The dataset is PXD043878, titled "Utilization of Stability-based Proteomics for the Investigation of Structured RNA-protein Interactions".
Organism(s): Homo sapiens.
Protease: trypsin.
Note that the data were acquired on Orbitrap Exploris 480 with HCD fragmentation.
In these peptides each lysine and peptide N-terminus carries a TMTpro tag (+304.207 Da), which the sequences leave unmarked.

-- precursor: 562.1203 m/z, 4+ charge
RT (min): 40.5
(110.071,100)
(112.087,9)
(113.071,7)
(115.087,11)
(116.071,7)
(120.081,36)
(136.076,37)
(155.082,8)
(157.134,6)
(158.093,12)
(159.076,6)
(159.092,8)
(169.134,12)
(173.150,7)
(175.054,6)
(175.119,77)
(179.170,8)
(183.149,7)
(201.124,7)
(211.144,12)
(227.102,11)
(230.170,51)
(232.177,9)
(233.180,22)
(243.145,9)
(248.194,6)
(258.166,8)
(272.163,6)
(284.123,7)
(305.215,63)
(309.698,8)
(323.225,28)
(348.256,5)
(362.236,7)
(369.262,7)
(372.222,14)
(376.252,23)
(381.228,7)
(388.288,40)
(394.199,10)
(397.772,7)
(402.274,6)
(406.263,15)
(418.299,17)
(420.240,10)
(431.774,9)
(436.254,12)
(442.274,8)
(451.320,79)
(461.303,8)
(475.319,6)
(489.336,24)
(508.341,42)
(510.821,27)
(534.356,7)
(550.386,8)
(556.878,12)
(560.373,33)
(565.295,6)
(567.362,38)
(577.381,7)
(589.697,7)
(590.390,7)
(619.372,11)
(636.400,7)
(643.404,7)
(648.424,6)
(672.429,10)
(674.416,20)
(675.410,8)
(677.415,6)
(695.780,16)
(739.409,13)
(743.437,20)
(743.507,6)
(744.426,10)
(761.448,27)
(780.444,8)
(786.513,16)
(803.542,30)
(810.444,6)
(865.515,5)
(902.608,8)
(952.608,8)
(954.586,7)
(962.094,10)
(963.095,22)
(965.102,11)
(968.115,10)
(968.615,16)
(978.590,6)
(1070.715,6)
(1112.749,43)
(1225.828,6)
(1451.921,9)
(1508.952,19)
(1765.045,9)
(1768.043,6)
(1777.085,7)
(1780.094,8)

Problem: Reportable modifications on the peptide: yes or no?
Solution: No, none.

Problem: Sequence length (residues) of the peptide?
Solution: 12 residues long.

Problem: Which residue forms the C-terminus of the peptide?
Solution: Arginine, written R.

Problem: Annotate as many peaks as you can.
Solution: 112.087 immonium R-NH3 | 158.093 y1-NH3 | 175.119 y1 | 284.123 internal GPE | 305.215 tag ion | 369.262 b1^2 | 397.772 b2^2 | 402.274 y4^2 | 510.821 b4^2 | 556.878 y7^2 | 567.362 b5^2 | 590.390 y2-NH3 | 672.429 b7^2 | 786.513 y4-NH3 | 803.542 y4 | 902.608 y5 | 1112.749 y7 | 1225.828 y8 | 1451.921 y10 | 1508.952 y11

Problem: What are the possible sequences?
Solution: KGPELPLVPVKR (99%)

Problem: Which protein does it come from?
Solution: U5 small nuclear ribonucleoprotein 40 kDa protein (SNRNP40, Q96DI7), residues 8 to 19.

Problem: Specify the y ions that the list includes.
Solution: y1, y4, y5, y7, y8, y10 and y11.

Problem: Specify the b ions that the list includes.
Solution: b1, b2, b4, b5 and b7.

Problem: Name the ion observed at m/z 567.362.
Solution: m/z 567.362 is b5^2: the first 5 residues (KGPEL), charge 2+.